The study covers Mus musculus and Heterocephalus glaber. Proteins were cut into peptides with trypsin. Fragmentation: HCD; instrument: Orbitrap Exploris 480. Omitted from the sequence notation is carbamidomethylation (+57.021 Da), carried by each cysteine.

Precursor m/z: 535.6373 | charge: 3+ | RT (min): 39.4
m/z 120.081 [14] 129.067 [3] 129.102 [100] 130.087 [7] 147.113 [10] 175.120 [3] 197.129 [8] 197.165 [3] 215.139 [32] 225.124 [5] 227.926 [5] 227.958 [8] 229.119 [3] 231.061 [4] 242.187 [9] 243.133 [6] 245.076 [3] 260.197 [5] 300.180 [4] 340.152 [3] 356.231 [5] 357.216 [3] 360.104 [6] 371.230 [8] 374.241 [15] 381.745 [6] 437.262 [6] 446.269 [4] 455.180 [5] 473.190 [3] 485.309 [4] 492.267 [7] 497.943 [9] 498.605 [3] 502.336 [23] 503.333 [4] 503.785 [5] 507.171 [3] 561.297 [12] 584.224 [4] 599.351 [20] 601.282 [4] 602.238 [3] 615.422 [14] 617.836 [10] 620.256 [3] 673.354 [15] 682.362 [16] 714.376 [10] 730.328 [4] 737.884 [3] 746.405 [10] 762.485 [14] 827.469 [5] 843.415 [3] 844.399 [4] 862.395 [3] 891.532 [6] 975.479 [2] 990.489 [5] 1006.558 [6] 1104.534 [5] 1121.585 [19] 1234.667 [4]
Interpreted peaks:
* 147.113 = y1+
* 260.197 = y2+
* 374.241 = y3+
* 502.336 = y4+
* 615.422 = y5+
* 762.485 = y6+
* 381.745 = y6++
* 891.532 = y7+
* 446.269 = y7++
* 1006.558 = y8+
* 503.785 = y8++
* 1121.585 = y9+
* 561.297 = y9++
* 1234.667 = y10+
* 617.836 = y10++
* 682.362 = y11++
* 746.405 = y12++
* 497.943 = y12+++
* 242.187 = b2+
* 371.230 = b3+
* 714.376 = b6+
* 843.415 = b7+
* 990.489 = b8+
* 673.354 = b11++
* 129.102 = y1-H2O+
* 130.087 = y1-NH3+
* 356.231 = y3-H2O+
* 357.216 = y3-NH3+
* 485.309 = y4-NH3+
* 437.262 = y7-H2O++
* 215.139 = internal-EI-CO
* 225.124 = internal-EI-H2O
* 229.119 = internal-ID
* 231.061 = internal-DD
* 243.133 = internal-EI
* 245.076 = internal-DE
* 360.104 = internal-DDE
* 473.190 = internal-EIDD
* 507.171 = internal-DDEF
* 120.081 = imm. F
Candidate sequences: {"LKEIDDEFIKNLK": 0.99}
Molecular formula: C73H121N17O23 | Calculated monoisotopic mass: 1603.8821 Da | Mass error: +4.9 ppm | Backbone bonds with an ion: 12 of 12 | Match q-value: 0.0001 | Measured neutral mass: 1603.890 Da | Residues whose order the peaks leave open: none